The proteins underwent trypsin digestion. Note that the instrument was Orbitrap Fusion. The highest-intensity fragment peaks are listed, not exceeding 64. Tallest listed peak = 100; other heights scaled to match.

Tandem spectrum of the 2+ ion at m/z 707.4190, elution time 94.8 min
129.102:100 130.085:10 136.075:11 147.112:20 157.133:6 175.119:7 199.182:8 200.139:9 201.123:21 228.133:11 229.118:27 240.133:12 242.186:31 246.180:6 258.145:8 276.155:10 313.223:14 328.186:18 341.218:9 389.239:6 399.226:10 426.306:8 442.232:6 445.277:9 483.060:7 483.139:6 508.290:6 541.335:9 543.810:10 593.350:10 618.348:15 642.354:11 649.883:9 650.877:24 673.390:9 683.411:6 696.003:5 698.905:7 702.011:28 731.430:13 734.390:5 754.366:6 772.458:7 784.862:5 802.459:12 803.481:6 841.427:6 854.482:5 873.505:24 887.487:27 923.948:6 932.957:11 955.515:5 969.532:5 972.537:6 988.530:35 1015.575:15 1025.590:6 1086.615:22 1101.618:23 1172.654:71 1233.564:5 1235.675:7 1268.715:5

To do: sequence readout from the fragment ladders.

The precursor, m/z 707.4190 with charge state 2+, has neutral mass 1412.823 Da.

y ladder (C-terminus first), start = water + proton (19.018):
y1 147.112: +128.094 = K
y2 276.155: +129.043 = E
y3 389.239: +113.084 = L/I
y5 618.348: +229.109 = maybe Q + T; order not shown
y6 731.430: +113.082 = L/I
y7 802.459: +71.029 = A
y8 873.505: +71.046 = A
y9 988.530: +115.025 = D
y10 1101.618: +113.088 = L/I
y11 1172.654: +71.036 = A
Final y -> MH+: 241.18 = maybe K + L/I; order not shown

b series, N-terminal residue first, counted from a proton (1.007):
b2 242.186: +241.179 = maybe K + L/I; order not shown
b3 313.223: +71.037 = A
b4 426.306: +113.083 = L/I
b5 541.335: +115.029 = D
b7 683.411: +142.076 = possibly A + A
b ion 1025.590: +342.179 = maybe R + W; order not shown
Whole peptide (MH+, less water) minus the last b ion: 370.23 = a gap, left open

What the steps support is {241.179}ALDAAL{229.109}LEK; they leave the rest open. Leu and Ile weigh the same, so both are written L.

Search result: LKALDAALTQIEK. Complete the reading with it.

LK accounts for the 241.179 gap (calc. 241.179).
TQ accounts for the 229.109 gap (calc. 229.106).
Calculated mass 1412.824 Da; observed 1412.823 Da.

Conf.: 99%
Labelled peaks:
129.102: y1-H2O
130.085: y1-NH3
147.112: y1
200.139: internal KA
201.123: internal LD-CO
229.118: internal LD
242.186: b2
258.145: y2-H2O
276.155: y2
313.223: b3
389.239: y3
426.306: b4
541.335: b5
618.348: y5
642.354: y12-NH3^2
650.877: y12^2
683.411: b7
698.905: prec-NH3^2
731.430: y6
802.459: y7
873.505: y8
988.530: y9
1025.590: b10
1101.618: y10
1172.654: y11